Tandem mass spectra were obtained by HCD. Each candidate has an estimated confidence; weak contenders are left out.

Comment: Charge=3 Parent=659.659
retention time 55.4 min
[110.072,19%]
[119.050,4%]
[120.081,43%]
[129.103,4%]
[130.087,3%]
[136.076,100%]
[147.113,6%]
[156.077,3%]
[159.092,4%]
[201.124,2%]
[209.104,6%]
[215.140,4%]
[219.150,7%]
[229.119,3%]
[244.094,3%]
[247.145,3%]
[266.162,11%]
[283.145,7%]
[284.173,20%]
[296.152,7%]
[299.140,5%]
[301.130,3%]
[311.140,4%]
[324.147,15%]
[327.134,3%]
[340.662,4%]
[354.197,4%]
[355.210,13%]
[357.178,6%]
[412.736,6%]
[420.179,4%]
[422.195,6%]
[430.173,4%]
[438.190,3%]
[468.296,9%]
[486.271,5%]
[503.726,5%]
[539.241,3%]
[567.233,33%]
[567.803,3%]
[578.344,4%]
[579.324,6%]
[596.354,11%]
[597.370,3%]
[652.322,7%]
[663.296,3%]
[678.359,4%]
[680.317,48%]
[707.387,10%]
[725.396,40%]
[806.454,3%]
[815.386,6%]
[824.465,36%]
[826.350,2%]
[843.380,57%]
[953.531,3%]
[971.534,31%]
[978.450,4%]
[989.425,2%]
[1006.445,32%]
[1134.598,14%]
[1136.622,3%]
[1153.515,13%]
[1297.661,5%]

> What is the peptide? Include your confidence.
HWNEIYYFVEQLAHK
Assignment confidence: confident

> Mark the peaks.
136.076: imm Y
843.380: b6+
680.317: b5+
120.081: imm F
725.396: y6+
824.465: y7+
567.233: b4+
1006.445: b7+
971.534: y8+
284.173: y2+
110.072: imm H
324.147: b2+
1134.598: y9+
355.210: y3+
1153.515: b8+
596.354: y5+
266.162: y2-H2O+
707.387: y6-H2O+
468.296: y4+
652.322: a5+
219.150: internal-FV-CO
283.145: internal-YF-CO
296.152: a2+
815.386: a6+
209.104: internal-AH
579.324: y5-NH3+
422.195: b6++
357.178: internal-NEI
412.736: y7++
147.113: y1+
299.140: internal-YY-CO
486.271: y8++
1297.661: y10+
503.726: b7++
159.092: imm W
978.450: a7+
311.140: internal-YF
430.173: internal-WNE
420.179: b3-H2O+
354.197: y6-H2O++
340.662: b5++
129.103: y1-H2O+
438.190: b3+
130.087: y1-NH3+
247.145: internal-FV
229.119: internal-VE
567.803: y9++
806.454: y7-H2O+
301.130: internal-WN
663.296: b5-NH3+
327.134: internal-YY
539.241: a4+
953.531: y8-H2O+
244.094: internal-NE
989.425: b7-NH3+
201.124: internal-VE-CO
826.350: b6-NH3+

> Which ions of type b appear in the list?
b2, b3, b4, b5, b6, b7 and b8.

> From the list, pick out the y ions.
y1, y2, y3, y4, y5, y6, y7, y8, y9 and y10.

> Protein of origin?
Anthrax toxin receptor 1 (ANTXR1, Q9H6X2), residues 58 to 72.